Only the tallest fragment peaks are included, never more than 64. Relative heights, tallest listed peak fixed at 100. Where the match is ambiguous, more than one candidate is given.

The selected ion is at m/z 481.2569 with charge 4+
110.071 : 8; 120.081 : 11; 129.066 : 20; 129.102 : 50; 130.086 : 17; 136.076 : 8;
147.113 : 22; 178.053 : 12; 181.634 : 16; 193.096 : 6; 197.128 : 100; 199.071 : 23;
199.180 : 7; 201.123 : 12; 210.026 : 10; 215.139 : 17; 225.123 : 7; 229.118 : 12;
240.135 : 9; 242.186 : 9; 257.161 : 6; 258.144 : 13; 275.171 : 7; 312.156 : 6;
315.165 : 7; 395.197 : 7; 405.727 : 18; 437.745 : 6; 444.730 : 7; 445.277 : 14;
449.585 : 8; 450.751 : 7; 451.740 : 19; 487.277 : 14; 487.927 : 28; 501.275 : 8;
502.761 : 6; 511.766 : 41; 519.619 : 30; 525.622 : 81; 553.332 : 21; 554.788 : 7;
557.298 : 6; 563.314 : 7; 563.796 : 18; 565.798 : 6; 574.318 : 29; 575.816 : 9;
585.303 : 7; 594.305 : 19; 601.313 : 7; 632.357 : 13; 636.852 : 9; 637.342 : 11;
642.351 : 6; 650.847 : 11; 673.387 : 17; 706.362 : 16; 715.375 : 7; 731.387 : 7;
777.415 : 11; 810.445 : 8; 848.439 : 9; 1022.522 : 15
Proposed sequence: EIID[Carbamidomethyl]MIKPDHVEGIQK [40%]; [Carbamidomethyl]-EIIDMIKPDHVEGIQK [20%]; none of these [40%]
The site of the modification is ambiguous.
Precursor neutral mass: 1920.998 Da
Peak identities (top candidate):
110.071 : 8 "immonium H"; 120.081 : 11 "unknown"; 129.066 : 20 "unknown"; 129.102 : 50 "y1-H2O+"; 130.086 : 17 "y1-NH3+"; 136.076 : 8 "unknown";
147.113 : 22 "y1+"; 178.053 : 12 "unknown"; 181.634 : 16 "unknown"; 193.096 : 6 "unknown"; 197.128 : 100 "unknown"; 199.071 : 23 "unknown";
199.180 : 7 "unknown"; 201.123 : 12 "unknown"; 210.026 : 10 "unknown"; 215.139 : 17 "a2+"; 225.123 : 7 "b2-H2O+"; 229.118 : 12 "unknown";
240.135 : 9 "unknown"; 242.186 : 9 "unknown"; 257.161 : 6 "y2-H2O+"; 258.144 : 13 "y2-NH3+"; 275.171 : 7 "y2+"; 312.156 : 6 "unknown";
315.165 : 7 "unknown"; 395.197 : 7 "unknown"; 405.727 : 18 "y7++"; 437.745 : 6 "unknown"; 444.730 : 7 "unknown"; 445.277 : 14 "y4+";
449.585 : 8 "unknown"; 450.751 : 7 "unknown"; 451.740 : 19 "unknown"; 487.277 : 14 "unknown"; 487.927 : 28 "unknown"; 501.275 : 8 "unknown";
502.761 : 6 "y9-H2O++"; 511.766 : 41 "y9++"; 519.619 : 30 "unknown"; 525.622 : 81 "unknown"; 553.332 : 21 "unknown"; 554.788 : 7 "unknown";
557.298 : 6 "unknown"; 563.314 : 7 "unknown"; 563.796 : 18 "unknown"; 565.798 : 6 "unknown"; 574.318 : 29 "y5+"; 575.816 : 9 "y10++";
585.303 : 7 "unknown"; 594.305 : 19 "unknown"; 601.313 : 7 "unknown"; 632.357 : 13 "y11++"; 636.852 : 9 "unknown"; 637.342 : 11 "unknown";
642.351 : 6 "unknown"; 650.847 : 11 "unknown"; 673.387 : 17 "y6+"; 706.362 : 16 "unknown"; 715.375 : 7 "unknown"; 731.387 : 7 "unknown";
777.415 : 11 "unknown"; 810.445 : 8 "y7+"; 848.439 : 9 "unknown"; 1022.522 : 15 "y9+"

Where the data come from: Sample source (organism): Mus musculus. Sample conditions: material: keratinocytes; genotype: Cre-inducible TurboID-MAP3K1 transgenic. Proteolytic enzyme: trypsin. Spectra were acquired by HCD fragmentation; the instrument was Orbitrap Eclipse.